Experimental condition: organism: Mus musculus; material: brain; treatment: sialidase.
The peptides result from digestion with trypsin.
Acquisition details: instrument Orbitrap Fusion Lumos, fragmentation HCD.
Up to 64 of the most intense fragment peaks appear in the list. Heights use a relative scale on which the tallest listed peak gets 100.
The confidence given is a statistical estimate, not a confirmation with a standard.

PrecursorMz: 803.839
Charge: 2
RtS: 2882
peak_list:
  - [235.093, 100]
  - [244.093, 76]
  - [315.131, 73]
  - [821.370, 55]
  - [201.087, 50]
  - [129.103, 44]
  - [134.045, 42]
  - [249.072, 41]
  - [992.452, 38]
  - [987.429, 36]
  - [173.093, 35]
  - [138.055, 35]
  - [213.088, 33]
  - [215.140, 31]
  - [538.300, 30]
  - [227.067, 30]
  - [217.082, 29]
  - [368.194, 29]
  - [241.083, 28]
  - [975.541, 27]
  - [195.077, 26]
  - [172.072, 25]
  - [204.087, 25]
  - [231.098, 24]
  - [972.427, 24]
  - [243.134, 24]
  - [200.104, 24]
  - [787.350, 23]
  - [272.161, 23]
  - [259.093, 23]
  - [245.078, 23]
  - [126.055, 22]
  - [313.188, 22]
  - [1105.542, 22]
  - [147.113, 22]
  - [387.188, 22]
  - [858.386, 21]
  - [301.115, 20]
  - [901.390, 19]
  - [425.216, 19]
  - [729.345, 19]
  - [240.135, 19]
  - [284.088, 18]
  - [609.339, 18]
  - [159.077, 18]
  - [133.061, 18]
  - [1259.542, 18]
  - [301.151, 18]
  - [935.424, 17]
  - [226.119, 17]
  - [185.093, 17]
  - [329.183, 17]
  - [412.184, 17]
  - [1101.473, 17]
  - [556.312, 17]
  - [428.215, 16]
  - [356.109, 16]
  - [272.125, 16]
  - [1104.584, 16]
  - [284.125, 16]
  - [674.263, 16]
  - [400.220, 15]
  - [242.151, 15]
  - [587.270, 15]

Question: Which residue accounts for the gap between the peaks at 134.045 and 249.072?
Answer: gap=115.027; residue=aspartate (D); residue mass=115.027

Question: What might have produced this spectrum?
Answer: AEAEKAEEELEEDD [high]

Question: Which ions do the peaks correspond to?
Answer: y1 = 134.045; y2 = 249.072; b2 = 201.087; b3 = 272.125; b7 = 729.345; b8 = 858.386; b9 = 987.429; a2 = 173.093